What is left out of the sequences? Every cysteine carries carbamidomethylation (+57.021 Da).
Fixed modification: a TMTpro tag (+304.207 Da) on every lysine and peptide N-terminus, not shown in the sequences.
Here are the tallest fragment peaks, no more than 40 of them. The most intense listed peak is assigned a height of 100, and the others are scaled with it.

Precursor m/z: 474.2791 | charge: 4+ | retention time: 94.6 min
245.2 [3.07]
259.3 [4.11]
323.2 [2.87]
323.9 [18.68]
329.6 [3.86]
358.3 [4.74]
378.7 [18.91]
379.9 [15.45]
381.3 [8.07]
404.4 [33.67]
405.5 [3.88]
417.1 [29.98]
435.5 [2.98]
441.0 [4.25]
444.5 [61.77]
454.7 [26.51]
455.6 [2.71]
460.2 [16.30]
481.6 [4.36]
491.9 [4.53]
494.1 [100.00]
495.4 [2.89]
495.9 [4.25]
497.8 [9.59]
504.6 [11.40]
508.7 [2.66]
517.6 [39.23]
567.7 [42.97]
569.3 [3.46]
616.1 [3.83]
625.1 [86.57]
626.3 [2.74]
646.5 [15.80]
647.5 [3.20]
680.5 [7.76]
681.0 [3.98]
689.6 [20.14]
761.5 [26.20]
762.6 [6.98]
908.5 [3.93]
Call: VLEDFVEIHGK
Estimated probability: 99%
Competing matches: n/a
Mods: only the fixed ones
Molecular formula: C75[13C]14H142N16[15N]4O24
Calculated monoisotopic mass: 1893.0857 Da
Precursor error: +0.8 ppm
Matched intensity: 87%
Cleavages seen: 7 of 10
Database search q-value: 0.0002
From protein: Alpha-crystallin A chain (Cryaa, P24622)
Residues: 112-122
Taxon: Mus musculus
Peak identities:
- y3++ +HGK, 323.2
- y5++ +EI, 444.5
- y6++ +V, 494.1
- y7++ +F, 567.7
- y7+++, 378.7
- y8++ +D, 625.1
- y8+++, 417.1
- y9++ +E, 689.6
- y9+++, 460.2
- y10+++ +L, 497.8
- b1+ +V, 404.4
- b2+ +L, 517.6
- b3+ +E, 646.5
- b4+ +D, 761.5
- b4++, 381.3
- b5+ +F, 908.5
- b5++, 454.7
- b6++ +V, 504.6
- y9-H2O++, 680.5
- b6-H2O++, 495.4
- b1+ iso1, 405.5
- b3+ iso1, 647.5
- b4+ iso1, 762.6

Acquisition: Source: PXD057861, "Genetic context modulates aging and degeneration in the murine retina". Species: Mus musculus. Recorded for this sample: material: retina; mixed conditions: nine mouse strains at 4, 12 and 18 months, both sexes, plus pooled carrier channel. Proteins were subjected to digestion with trypsin. Spectra were recorded on Orbitrap Eclipse using CID fragmentation. The fragment scans are low resolution (about ±0.5 m/z).